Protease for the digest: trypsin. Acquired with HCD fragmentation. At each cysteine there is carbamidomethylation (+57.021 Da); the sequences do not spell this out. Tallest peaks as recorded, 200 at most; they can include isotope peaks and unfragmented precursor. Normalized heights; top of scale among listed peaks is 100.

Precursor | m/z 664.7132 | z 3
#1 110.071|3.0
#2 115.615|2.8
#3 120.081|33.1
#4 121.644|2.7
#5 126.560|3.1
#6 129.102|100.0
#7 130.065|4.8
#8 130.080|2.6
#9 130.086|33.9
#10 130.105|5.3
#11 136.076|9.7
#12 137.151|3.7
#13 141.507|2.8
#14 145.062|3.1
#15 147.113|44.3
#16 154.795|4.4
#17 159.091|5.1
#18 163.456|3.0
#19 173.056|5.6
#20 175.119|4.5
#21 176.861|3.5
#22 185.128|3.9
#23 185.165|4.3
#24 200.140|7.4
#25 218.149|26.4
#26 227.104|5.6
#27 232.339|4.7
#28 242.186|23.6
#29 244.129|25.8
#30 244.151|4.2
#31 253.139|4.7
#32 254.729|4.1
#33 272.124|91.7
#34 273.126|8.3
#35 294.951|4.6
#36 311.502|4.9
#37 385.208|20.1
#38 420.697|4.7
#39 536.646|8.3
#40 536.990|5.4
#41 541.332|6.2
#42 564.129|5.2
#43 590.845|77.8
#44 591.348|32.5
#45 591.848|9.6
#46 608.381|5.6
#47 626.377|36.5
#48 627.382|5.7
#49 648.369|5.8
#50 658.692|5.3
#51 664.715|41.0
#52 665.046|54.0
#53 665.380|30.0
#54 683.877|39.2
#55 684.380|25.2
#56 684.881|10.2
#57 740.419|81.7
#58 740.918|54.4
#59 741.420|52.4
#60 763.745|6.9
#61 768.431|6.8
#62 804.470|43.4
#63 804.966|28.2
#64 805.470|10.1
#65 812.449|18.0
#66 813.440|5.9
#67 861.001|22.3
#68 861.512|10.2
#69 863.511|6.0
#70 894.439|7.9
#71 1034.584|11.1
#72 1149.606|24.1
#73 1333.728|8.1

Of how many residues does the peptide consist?
Its length is 19 residues.

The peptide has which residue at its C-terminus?
That is lysine (K).

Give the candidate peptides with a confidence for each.
DGVLKLADFGLARAFSLAK - 99%

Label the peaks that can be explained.
y1+ 147.11
y2+ 218.15
y8+ 863.51
y11++ 590.85
y13++ 683.88
y14++ 740.42
y15++ 804.47
y16++ 861.00
b2+ 173.06
b3+ 272.12
b4+ 385.21
b8+ 812.45
y1-H2O+ 129.10
y1-NH3+ 130.09
y2-H2O+ 200.14
b6-H2O+ 608.38
a2+ 145.06
a3+ 244.13
precursor+++ 664.72
int LA 185.13
int LK 242.19
imm F 120.08
b3+ isotope 273.13
y11++ isotope 591.35
y11++ 2nd isotope 591.85
precursor+++ isotope 665.05
precursor+++ 2nd isotope 665.38
y13++ isotope 684.38
y13++ 2nd isotope 684.88
y14++ isotope 740.92
y14++ 2nd isotope 741.42
y15++ isotope 804.97
y15++ 2nd isotope 805.47

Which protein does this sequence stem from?
Cyclin-dependent kinase 9 (CDK9, P50750), residues 160 to 178.

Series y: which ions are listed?
y1, y2, y8, y11, y13, y14, y15 and y16.